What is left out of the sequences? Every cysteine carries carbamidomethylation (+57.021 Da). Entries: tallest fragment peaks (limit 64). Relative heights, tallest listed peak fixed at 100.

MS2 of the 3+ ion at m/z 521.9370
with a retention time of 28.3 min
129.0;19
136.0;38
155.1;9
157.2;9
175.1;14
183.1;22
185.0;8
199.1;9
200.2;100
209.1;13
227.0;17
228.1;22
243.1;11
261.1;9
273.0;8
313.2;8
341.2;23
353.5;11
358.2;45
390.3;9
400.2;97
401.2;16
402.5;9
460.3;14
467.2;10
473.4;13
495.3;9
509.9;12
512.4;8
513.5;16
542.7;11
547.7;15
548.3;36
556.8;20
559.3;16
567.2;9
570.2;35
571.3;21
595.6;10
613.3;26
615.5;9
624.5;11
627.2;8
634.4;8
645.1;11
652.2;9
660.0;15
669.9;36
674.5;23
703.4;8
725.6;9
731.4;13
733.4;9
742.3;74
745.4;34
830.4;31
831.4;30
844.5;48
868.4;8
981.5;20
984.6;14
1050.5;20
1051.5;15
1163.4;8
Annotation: 175.1 [y1], 400.2 [y3], 513.5 [y4], 570.2 [y5], 733.4 [y6], 725.6 [y12^2], 615.5 [b5], 830.4 [b7], 1050.5 [b9], 1163.4 [b10], 157.2 [y1-H2O], 495.3 [y4-H2O], 136.0 [Imm-Y], 401.2 [y3 13C], 1051.5 [b9 13C]
Putative peptide: LTRDETNYGIPQR with an M+1 precursor, fairly confident, 90% or QALSSHMYSASLLR, doubtful, 5%
Elemental formula: C66H107N21O23
Calculated monoisotopic mass: 1561.7849 Da
Intensity explained: 26%
Neutral mass: 1562.789 Da (M+1 peak)

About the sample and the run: Organism of origin: Homo sapiens. Protease: trypsin. Data were collected with HCD fragmentation on Orbitrap Eclipse. Fragment m/z values are accurate only to about 0.5.